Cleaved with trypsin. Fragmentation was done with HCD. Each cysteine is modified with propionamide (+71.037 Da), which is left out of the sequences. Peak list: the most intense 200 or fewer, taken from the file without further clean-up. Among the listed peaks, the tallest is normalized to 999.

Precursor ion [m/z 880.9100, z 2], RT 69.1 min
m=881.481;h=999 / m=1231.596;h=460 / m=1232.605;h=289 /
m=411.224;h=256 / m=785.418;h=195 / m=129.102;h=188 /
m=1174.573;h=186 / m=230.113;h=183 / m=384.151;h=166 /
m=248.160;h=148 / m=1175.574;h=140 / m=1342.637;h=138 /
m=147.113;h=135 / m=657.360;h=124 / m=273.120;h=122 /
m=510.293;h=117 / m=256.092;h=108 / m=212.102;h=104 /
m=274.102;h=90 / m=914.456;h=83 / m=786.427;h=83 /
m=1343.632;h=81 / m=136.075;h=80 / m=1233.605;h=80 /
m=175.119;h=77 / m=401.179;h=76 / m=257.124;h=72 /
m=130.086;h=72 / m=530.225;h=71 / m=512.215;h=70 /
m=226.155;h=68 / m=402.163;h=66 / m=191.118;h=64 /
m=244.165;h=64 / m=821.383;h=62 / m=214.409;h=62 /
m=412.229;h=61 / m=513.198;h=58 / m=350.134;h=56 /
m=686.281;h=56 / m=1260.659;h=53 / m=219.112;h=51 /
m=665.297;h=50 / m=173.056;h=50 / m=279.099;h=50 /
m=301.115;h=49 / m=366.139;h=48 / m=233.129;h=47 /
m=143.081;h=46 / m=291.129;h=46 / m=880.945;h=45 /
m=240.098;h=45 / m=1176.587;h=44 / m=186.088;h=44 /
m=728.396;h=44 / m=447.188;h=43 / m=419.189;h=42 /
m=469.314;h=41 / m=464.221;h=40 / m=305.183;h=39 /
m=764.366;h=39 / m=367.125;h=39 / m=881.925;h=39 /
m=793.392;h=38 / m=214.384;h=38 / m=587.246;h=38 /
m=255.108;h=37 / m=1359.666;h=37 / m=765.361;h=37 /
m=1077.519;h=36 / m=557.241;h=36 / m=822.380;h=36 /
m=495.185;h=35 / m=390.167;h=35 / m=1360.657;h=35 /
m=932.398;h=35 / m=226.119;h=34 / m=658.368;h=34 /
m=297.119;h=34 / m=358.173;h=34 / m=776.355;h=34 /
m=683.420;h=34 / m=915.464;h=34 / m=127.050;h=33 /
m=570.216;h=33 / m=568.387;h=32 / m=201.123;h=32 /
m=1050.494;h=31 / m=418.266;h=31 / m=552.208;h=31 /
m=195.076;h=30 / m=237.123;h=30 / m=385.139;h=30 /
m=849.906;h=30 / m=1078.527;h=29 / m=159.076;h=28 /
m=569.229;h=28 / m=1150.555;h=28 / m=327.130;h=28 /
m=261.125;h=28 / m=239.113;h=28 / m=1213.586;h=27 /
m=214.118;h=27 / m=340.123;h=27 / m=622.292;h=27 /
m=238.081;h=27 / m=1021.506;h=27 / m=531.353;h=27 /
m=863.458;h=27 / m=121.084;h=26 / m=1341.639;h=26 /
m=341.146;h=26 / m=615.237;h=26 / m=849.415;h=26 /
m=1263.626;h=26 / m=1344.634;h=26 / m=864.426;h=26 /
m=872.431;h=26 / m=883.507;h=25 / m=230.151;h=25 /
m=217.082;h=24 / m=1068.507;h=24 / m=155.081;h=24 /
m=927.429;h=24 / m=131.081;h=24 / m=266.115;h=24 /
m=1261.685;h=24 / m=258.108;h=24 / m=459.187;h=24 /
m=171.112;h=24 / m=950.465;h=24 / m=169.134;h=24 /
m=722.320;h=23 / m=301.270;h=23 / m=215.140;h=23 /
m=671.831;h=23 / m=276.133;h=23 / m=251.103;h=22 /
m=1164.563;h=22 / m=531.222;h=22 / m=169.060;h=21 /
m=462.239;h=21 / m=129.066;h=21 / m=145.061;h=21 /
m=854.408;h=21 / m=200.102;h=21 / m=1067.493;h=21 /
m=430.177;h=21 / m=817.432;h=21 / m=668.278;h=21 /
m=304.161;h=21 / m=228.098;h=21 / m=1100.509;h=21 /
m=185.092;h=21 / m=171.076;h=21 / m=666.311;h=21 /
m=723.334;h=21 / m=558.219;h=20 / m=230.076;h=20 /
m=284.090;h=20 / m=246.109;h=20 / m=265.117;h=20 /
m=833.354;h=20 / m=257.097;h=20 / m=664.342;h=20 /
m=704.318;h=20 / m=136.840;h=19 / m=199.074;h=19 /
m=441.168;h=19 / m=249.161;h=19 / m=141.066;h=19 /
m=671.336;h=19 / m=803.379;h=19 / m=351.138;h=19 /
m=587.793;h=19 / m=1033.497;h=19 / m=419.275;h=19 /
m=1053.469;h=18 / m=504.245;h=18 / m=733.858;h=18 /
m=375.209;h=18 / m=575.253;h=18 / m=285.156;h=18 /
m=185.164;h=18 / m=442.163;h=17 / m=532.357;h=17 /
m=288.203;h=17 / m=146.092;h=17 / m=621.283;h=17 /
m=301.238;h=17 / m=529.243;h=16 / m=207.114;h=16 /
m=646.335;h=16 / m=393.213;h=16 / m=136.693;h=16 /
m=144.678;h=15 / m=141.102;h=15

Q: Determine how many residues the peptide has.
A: The peptide has 16 residues.

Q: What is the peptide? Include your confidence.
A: GDTQQGPYEGAFVYTK
Confidence in the match: 99%

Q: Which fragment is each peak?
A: y11 = 1231.596, y11 iso1 = 1232.605, y3 = 411.224, y7 = 785.418, y1-H2O = 129.102, y10 = 1174.573, int(TQ) = 230.113, b4-H2O = 384.151, y2 = 248.160, y10 iso1 = 1175.574, y12-NH3 = 1342.637, y1 = 147.113, y5 = 657.360, y4 = 510.293, b3-H2O = 256.092, int(TQ-H2O) = 212.102, b3 = 274.102, y8 = 914.456, y7 iso1 = 786.427, y12-NH3 iso1 = 1343.632, immonium Y = 136.075, y11 iso2 = 1233.605, int(QQ) = 257.124, y1-NH3 = 130.086, b5 = 530.225, b5-H2O = 512.215, b4 = 402.163, int(AF-CO) = 191.118, y3 iso1 = 412.229, b5-NH3 = 513.198, int(YEG) = 350.134, int(AF) = 219.112, int(PYEGAF) = 665.297, b2 = 173.056, int(PY-CO) = 233.129, int(EGA-H2O) = 240.098, y10 iso2 = 1176.587, int(QG) = 186.088, y6 = 728.396, int(GPYE) = 447.188, b6 = 587.246, y12 = 1359.666, y9 = 1077.519, int(PYE) = 390.167, y5 iso1 = 658.368, int(TQQ) = 358.173, y8 iso1 = 915.464, b6-NH3 = 570.216, int(YT-CO) = 237.123, b4-NH3 = 385.139, y9 iso1 = 1078.527, b6-H2O = 569.229, int(PY) = 261.125, y11-H2O = 1213.586, y12-H2O = 1341.639, y12-NH3 iso2 = 1344.634, y2-H2O = 230.151, int(DT) = 217.082, int(GP) = 155.081, int(EGA) = 258.108, y12-NH3²⁺ = 671.831, int(GAF) = 276.133, int(GA) = 129.066, a2 = 145.061, a3 = 246.109, int(YT) = 265.117, b3-H2O iso1 = 257.097, y2 iso1 = 249.161, y12-H2O²⁺ = 671.336, int(YEG) iso1 = 351.138, y10²⁺ = 587.793, y3-H2O = 393.213

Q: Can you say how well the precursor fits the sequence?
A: The theoretical m/z is 880.9099, which gives an error of +0.1 ppm.